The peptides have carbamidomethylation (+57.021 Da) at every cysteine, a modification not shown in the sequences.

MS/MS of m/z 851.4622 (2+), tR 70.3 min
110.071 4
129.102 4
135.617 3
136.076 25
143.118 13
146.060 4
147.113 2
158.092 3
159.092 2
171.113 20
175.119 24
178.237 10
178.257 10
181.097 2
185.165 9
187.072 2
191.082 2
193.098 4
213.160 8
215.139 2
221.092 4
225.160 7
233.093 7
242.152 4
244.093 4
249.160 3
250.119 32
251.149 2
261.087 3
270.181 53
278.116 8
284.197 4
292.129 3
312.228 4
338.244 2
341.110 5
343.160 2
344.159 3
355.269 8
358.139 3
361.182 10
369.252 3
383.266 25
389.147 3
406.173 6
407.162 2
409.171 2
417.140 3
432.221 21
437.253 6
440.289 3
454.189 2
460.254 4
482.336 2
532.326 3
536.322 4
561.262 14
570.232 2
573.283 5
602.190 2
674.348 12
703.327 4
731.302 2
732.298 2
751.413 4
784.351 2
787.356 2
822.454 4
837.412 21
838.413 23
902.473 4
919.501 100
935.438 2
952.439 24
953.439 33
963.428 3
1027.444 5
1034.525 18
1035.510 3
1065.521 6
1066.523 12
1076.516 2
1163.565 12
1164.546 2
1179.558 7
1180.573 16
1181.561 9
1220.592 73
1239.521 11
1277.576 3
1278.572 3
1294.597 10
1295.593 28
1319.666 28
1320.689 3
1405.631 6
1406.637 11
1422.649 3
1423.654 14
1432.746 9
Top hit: AVVLVGEDPASQVYVR [0.99]
PTMs: none | Formula: C76H124N20O24 | Error: +0.1 ppm | Neutral mass: 1700.910 Da
What each peak is: 136.076 [immonium Y]; 143.118 [a2+]; 158.092 [y1-NH3+]; 171.113 [b2+]; 175.119 [y1+]; 185.165 [int. VL-CO]; 187.072 [int. GE]; 213.160 [int. VL]; 270.181 [b3+]; 312.228 [int. VVL]; 355.269 [a4+]; 369.252 [int. VLVG]; 383.266 [b4+]; 437.253 [y3+]; 460.254 [y8++]; 482.336 [b5+]; 536.322 [y4+]; 573.283 [y10-H2O++]; 751.413 [y6+]; 822.454 [y7+]; 902.473 [y8-NH3+]; 919.501 [y8+]; 1034.525 [y9+]; 1163.565 [y10+]; 1220.592 [y11+]; 1319.666 [y12+]; 1432.746 [y13+]

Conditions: The sample under study is from Moorella thermoacetica ATCC 39073. Experimental condition: strain: ATCC 39073. Peptides were generated by digestion with trypsin. Instrument: Orbitrap Fusion Lumos (fragmentation by HCD).